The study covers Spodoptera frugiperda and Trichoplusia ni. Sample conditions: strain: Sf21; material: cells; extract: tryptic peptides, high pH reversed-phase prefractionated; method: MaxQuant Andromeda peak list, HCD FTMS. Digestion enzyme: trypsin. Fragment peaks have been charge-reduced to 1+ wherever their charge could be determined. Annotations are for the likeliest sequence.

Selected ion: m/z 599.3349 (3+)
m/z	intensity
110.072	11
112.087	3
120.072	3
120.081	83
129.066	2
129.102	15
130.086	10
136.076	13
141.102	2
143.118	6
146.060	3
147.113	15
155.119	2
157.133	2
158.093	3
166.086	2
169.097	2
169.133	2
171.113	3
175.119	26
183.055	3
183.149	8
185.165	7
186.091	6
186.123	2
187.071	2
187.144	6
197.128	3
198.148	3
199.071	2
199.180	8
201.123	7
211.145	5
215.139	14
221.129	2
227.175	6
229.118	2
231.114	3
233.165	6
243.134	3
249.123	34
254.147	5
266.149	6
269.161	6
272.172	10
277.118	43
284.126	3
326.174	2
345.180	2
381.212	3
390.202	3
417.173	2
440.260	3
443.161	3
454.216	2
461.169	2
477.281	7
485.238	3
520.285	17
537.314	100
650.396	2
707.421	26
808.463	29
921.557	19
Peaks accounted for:
175.119 y1
272.172 y2
440.260 y4
537.314 y5
269.161 y5(2+)
650.396 y6
707.421 y7
808.463 y8
921.557 y9
158.093 y1-17
520.285 y5-17
141.102 internal PA-28
143.118 internal LG-28
169.097 internal PA
171.113 internal LG
183.149 internal IP-28
187.144 internal LT-28
197.128 internal LT-18
199.180 internal LL-28
201.123 internal DL-28
211.145 internal IP
215.139 internal LT
221.129 internal TF-28
227.175 internal LL
229.118 internal DL
231.114 internal TF-18
249.123 internal TF
266.149 internal PPA
112.087 R-17 immonium
120.081 F immonium
Candidate: NNLLGTFDLTGIPPAPR
Est. probability: 0.90
Chemical formula: C81H130N22O24
Calculated monoisotopic mass: 1794.9628 Da
Precursor error: +11.1 ppm
Share of listed intensity explained: 70%
Bonds covered: 8 of 16
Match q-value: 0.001
Neutral mass: 1794.983 Da
Cleavage: one end was not made by the enzyme
Residues the ladder does not order: N1-D8, P14-A15